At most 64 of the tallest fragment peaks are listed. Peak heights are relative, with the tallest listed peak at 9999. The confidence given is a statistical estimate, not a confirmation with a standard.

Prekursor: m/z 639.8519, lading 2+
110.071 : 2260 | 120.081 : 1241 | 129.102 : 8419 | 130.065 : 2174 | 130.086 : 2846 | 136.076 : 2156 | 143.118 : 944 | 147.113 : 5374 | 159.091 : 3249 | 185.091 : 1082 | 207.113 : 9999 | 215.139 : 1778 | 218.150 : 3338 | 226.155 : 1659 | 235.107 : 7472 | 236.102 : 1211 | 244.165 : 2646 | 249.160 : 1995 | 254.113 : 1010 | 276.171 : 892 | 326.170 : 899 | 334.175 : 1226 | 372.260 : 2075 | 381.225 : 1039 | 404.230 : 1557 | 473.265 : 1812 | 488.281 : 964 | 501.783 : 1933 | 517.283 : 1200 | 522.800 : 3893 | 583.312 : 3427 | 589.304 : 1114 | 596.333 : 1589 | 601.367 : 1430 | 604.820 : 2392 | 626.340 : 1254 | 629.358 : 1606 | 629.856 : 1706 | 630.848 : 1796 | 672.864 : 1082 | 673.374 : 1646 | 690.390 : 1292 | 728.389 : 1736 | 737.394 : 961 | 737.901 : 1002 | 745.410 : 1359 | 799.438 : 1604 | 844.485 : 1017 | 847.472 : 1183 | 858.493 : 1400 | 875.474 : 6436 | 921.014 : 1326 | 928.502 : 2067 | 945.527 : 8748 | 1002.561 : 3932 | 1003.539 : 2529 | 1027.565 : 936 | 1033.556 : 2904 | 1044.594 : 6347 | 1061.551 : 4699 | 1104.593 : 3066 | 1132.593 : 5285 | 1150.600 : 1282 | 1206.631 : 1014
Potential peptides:
  SFVSLRGQWAK, 99%
Formula: C59H91N17O15
Precursor error: +0.9 ppm
Intensity explained: 65%
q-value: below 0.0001
Order taken from the database: G7-Q8
Peak annotations: 120.081 is F immonium | 129.102 is y1-18 | 130.086 is y1-17 | 147.113 is y1 | 159.091 is W immonium | 207.113 is a2 | 218.150 is y2 | 235.107 is b2 | 334.175 is b3 | 404.230 is y3 | 473.265 is y8^2 | 522.800 is y9^2 | 589.304 is y5 | 596.333 is y10^2 | 630.848 is p-18^2 | 673.374 is b6-17 | 690.390 is b6 | 728.389 is y6-17 | 745.410 is y6 | 847.472 is a8 | 858.493 is y7 | 875.474 is b8 | 928.502 is y8-17 | 945.527 is y8 | 1027.565 is y9-17 | 1033.556 is a9 | 1044.594 is y9 | 1061.551 is b9 | 1104.593 is a10 | 1132.593 is b10

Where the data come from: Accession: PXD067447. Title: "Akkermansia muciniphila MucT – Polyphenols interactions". The sample is from Akkermansia muciniphila ATCC BAA-835. Sample conditions: strain: MucT (ATCC BAA-835); material: cells; medium: basal medium; treatment: vehicle control; time: 21 h. Enzymatic digestion was performed using trypsin. Measured on Orbitrap Exploris 480 (HCD).